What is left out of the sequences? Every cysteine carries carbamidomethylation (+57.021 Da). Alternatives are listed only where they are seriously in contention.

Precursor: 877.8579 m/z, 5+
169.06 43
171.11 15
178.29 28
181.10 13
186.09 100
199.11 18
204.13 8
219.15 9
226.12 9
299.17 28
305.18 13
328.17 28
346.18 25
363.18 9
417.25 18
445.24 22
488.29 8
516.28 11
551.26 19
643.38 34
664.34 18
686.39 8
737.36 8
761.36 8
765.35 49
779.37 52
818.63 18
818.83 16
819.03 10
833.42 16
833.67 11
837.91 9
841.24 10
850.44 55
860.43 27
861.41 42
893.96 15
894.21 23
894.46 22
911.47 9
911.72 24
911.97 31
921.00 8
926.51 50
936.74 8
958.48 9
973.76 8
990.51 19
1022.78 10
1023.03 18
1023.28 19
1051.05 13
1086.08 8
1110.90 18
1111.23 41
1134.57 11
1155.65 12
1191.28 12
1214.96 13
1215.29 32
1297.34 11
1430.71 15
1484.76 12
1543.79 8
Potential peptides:
#1 GQLPTFVAGLAPQHPQYAAMHESLLALLCDTKPWPQLTGK (strong, 90%)
Mods: only the fixed ones; Calculated mass: 4384.2501 Da; Mass error: +0.7 ppm; Intensity explained: 44%; Bond coverage: 16 of 39; Protein: Probable L,D-transpeptidase YcbB (ycbB, P22525); Location: 201-240; Neutral mass: 4384.253 Da
Annotation: 204.13 is y2, 305.18 is y3, 643.38 is y6, 926.51 is y8, 1155.65 is y10, 1430.71 is y12, 1543.79 is y13, 921.00 is y16++, 1484.76 is y26++, 1110.90 is y29+++, 1134.57 is y30+++, 1191.28 is y32+++, 1214.96 is y33+++, 186.09 is b2, 299.17 is b3, 1111.23 is b31+++, 169.06 is b2-NH3, 894.46 is b17-H2O++, 328.17 is internal PTF-H2O, 346.18 is internal PTF, 363.18 is internal PQH, 445.24 is internal PTFV, 516.28 is internal PTFVA, 1215.29 is y33+++ iso1

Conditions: The origin of the sample is Escherichia coli. Recorded for this sample: run type: fraction series; strain: K12; material: affinity pull-down eluate from cell lysate; genotype: SPA-tagged nusG; treatment: anti-FLAG pull-down, bait NusG; extract: sulfo-SDA crosslinked tryptic peptides, peptide size exclusion fraction; fraction: SEC fraction 05. Protein cleavage by trypsin. Analysis was carried out on Orbitrap Fusion Lumos.